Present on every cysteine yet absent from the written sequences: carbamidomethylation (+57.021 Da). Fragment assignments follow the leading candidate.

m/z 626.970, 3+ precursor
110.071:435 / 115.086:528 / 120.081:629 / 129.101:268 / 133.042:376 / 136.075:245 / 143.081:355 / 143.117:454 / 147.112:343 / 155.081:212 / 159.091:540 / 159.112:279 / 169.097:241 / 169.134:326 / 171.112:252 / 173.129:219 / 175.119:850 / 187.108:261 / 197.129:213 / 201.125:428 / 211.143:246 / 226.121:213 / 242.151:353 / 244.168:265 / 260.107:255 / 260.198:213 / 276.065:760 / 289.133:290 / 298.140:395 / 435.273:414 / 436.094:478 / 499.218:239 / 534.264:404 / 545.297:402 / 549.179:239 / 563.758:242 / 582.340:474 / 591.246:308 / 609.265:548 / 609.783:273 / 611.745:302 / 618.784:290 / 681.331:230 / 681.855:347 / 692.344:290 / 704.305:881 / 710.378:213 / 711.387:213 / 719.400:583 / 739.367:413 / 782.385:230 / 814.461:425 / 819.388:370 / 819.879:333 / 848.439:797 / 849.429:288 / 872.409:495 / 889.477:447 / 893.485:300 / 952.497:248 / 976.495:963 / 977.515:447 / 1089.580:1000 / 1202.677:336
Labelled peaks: immonium H at 110.071, a2 at 115.086, immonium F at 120.081, immonium C(cam) at 133.042, b2 at 143.081, y1 at 175.119, b3 at 242.151, y3 at 435.273, int(CDC) at 436.094, y8(2+) at 545.297, int(CDCL) at 549.179, y4 at 582.340, y10(2+) at 681.855, y5 at 719.400, y11(2+) at 739.367, y12(2+) at 819.388, y6 at 848.439, y7 at 976.495, y8 at 1089.580, y9 at 1202.677
Best hit: AAVCDCLLQEHFFLR
Match confidence: 99%
Alternatives: none close
Mods: only the fixed ones | Protein's organism: Bos taurus | Observed mass: 1877.888 Da | Order not fixed by the main ion series: F13-L14

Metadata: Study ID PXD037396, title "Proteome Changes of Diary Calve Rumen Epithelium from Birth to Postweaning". Sample: Bos taurus. Conditions of this sample: strain: Holstein; material: rumen epithelium. Proteolysis: trypsin. Fragmentation by HCD; spectra measured on Q Exactive HF.